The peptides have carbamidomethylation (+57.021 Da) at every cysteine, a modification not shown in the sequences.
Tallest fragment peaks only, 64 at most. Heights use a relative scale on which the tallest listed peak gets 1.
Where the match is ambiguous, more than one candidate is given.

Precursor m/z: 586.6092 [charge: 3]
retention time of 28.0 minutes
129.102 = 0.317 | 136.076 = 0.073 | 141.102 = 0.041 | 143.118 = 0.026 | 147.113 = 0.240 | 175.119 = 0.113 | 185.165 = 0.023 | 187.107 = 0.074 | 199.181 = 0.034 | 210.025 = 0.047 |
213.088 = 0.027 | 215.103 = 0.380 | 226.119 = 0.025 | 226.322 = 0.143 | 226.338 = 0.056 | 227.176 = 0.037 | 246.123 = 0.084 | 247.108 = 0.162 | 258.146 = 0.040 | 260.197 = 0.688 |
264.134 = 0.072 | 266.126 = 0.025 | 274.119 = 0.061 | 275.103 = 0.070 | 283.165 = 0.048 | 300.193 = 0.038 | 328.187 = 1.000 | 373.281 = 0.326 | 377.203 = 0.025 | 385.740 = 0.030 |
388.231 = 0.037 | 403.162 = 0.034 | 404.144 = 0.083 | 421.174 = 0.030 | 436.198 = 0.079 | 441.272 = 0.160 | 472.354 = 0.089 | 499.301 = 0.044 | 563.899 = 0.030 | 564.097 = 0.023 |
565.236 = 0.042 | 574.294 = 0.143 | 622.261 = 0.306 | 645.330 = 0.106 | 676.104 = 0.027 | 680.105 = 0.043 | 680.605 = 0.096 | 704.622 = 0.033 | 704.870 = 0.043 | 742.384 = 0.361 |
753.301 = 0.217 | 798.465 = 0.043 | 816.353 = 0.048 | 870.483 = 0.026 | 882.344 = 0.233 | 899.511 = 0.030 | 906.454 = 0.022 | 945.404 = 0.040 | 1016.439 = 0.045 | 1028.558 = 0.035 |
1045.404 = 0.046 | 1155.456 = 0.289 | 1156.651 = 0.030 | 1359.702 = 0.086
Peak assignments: y8+ = 742.384, y6+ = 574.294, y1+ = 175.119, y7+ = 645.330, b8+ = 816.353, b10+ = 1016.439, b9+ = 945.404, y4+ = 388.231
Match: KMAESGPDEAPAGEAAAR, fairly high
PTMs: none | Molecular formula: C71H116N22O28S | Monoisotopic mass: 1756.8050 Da | Precursor error: +0.4 ppm | Matched intensity: 12% | Backbone bonds with an ion: 7 of 17 | Organism: Rattus norvegicus | Neutral mass: 1756.806 Da | Residues the ladder does not order: K1-D8, G13-E14
Probable co-eluting peptide: QYEMGECTR, 2+, precursor 587.24. Ions: b3+ = 421.174, y3+ = 436.198, y4+ = 565.236, y5+ = 622.261, y6+ = 753.301, y7+ = 882.344, y8+ = 1045.404

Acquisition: Sample source (organism): Rattus norvegicus. Recorded for this sample: strain: Brown Norway; material: visual cortex; treatment: orchiectomy. The digest was prepared with trypsin. The instrument used was Orbitrap Exploris 480.